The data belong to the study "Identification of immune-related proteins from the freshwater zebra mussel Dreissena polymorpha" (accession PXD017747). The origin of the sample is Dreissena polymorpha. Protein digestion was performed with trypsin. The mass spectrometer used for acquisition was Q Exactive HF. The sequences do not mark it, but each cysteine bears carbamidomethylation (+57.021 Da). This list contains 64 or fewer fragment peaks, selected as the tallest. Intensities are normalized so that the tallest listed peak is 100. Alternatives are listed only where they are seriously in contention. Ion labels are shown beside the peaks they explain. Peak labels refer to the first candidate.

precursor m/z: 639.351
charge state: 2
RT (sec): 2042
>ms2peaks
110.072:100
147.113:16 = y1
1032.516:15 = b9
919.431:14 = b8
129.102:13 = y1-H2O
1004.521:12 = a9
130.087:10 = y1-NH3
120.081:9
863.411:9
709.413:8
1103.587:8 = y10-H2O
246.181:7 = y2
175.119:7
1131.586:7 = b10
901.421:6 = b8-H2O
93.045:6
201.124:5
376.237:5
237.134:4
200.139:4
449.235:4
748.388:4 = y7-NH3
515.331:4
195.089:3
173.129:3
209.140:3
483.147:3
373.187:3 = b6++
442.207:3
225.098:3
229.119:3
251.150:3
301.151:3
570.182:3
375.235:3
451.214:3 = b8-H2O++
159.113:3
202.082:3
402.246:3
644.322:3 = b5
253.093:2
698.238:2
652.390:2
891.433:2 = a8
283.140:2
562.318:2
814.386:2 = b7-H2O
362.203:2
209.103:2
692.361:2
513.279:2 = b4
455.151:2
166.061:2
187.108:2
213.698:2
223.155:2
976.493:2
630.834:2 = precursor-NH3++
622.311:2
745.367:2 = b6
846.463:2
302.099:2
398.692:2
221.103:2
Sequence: RINEMTSSLVK
Estimated probability: 99%
Next best: none close
Modified residues: none
Formula: C53H96N16O18S
Share of listed intensity explained: 35%
Precursor neutral mass: 1276.687 Da
Residues whose order the peaks leave open: R1-E4